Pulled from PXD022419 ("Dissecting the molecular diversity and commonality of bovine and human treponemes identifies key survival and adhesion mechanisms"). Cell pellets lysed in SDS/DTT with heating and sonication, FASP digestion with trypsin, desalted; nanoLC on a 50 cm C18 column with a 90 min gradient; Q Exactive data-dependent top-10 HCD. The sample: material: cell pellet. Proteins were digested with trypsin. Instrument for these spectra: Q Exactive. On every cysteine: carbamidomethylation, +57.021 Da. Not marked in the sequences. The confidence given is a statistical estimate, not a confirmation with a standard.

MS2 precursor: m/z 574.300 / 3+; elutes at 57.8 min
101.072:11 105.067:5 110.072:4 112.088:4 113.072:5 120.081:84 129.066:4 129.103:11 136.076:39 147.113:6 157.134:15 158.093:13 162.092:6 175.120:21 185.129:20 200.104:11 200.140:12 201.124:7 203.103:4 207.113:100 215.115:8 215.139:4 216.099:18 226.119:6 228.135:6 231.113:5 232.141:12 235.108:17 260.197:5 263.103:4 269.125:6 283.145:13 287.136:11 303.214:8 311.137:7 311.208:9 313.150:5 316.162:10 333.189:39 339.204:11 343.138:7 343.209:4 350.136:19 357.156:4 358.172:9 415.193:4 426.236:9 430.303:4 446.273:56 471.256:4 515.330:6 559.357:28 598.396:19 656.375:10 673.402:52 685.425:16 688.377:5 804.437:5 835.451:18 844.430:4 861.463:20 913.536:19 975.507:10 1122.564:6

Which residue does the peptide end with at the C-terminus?
R, that is, arginine.

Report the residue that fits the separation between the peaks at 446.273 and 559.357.
The difference is 113.084, which corresponds to leucine or isoleucine (L/I), residue mass 113.084.

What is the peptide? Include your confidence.
IASQAQFNGMNLLTGR
Chance of being right: 99%

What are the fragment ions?
101.072 -> imm Q | 112.088 -> imm R-NH3 | 120.081 -> imm F | 157.134 -> a2 | 158.093 -> y1-NH3 | 175.120 -> y1 | 185.129 -> b2 | 200.104 -> int. QA | 200.140 -> int. NL-CO | 215.115 -> y2-NH3 | 215.139 -> int. LT | 216.099 -> int. SQ | 228.135 -> int. NL | 232.141 -> y2 | 269.125 -> int. ASQ-H2O | 287.136 -> int. ASQ | 316.162 -> y3-NH3 | 333.189 -> y3 | 358.172 -> int. ASQA | 415.193 -> int. SQAQ | 446.273 -> y4 | 471.256 -> b5 | 559.357 -> y5 | 656.375 -> y6-NH3 | 673.402 -> y6 | 804.437 -> y7 | 844.430 -> y8-NH3 | 861.463 -> y8 | 975.507 -> y9
Another precursor seems to contribute: SFDLSPAGIIK [z=2] - 147.113 -> y1 | 235.108 -> b2 | 260.197 -> y2 | 350.136 -> b3 | 430.303 -> y4 | 598.396 -> y6 | 685.425 -> y7 | 913.536 -> y9